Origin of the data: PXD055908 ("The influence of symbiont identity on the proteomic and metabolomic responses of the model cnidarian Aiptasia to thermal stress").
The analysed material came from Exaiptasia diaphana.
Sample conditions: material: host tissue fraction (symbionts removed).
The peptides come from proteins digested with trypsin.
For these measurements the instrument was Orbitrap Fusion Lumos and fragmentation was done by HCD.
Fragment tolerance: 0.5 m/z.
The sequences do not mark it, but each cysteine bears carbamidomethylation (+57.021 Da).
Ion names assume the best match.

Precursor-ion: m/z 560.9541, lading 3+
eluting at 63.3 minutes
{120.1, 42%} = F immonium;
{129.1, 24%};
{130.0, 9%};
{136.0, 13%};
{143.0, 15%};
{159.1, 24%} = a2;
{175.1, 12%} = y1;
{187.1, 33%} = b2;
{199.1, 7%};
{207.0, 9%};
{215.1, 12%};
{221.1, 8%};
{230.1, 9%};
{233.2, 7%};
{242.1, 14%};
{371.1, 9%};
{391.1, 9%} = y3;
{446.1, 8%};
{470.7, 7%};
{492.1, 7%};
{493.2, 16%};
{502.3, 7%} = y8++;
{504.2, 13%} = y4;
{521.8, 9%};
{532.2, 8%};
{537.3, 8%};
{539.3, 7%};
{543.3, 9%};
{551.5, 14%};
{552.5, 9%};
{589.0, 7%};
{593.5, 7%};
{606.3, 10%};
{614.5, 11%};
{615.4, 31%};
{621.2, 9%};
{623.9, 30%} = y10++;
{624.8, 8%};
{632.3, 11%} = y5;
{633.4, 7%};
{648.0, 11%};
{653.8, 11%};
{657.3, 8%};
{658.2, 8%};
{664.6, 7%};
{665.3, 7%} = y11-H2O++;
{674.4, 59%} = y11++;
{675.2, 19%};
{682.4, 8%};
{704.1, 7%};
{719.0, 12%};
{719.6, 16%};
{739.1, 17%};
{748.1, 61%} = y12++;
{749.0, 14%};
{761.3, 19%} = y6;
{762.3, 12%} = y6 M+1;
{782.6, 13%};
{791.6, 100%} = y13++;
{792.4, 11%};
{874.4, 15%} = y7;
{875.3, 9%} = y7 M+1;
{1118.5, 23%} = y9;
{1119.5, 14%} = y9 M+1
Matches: {"VSFTQDEIEKLTDR": "99%"}
Precursor error: +2.3 ppm
Share of listed intensity explained: 51%
Bonds covered: 12 of 13
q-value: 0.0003
Source protein: Malate dehydrogenase (A0A913X2K8)
Location: 221-234
Species: Exaiptasia diaphana
Order not shown by the fragments: T12-D13